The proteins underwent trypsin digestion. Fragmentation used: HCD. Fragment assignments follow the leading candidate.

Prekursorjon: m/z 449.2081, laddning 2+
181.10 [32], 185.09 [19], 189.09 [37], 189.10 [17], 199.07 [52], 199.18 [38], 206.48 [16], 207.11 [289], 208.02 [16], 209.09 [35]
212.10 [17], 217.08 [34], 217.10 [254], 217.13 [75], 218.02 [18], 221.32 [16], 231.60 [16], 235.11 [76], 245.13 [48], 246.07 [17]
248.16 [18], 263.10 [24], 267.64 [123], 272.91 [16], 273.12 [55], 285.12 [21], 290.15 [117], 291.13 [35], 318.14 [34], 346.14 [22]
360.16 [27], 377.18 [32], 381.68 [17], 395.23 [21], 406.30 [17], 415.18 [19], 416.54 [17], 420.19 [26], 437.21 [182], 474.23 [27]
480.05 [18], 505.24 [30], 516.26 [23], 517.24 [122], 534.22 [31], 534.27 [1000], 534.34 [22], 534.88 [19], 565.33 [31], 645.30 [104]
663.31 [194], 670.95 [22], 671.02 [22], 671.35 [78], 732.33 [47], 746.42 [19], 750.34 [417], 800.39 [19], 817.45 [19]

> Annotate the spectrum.
y2 +DR 290.15
y3 +F 437.21
y4 +P 534.27
y4++ 267.64
y5 +E 663.31
y6 +S 750.34
b2 +FS 235.11
y2-NH3 273.12
y3-NH3 420.19
y4-H2O 516.26
y4-NH3 517.24
y5-H2O 645.30
y6-H2O 732.33
b2-H2O 217.10
b3-H2O 346.14
a2 207.11
int(SE-CO) 189.09
int(SE-H2O) 199.07
int(SE) 217.08
int(PF-CO) 217.13
int(PF) 245.13
int(FD) 263.10
int(PFD) 360.16

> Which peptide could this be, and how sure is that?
{"FSEPFDR": 0.99}

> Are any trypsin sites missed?
Zero.

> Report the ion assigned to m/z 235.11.
m/z 235.11, ion b2, the first 2 residues (FS), charge 1+.

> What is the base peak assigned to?
m/z 534.27 corresponds to y4, i.e. the last 4 residues (PFDR), charge 1+.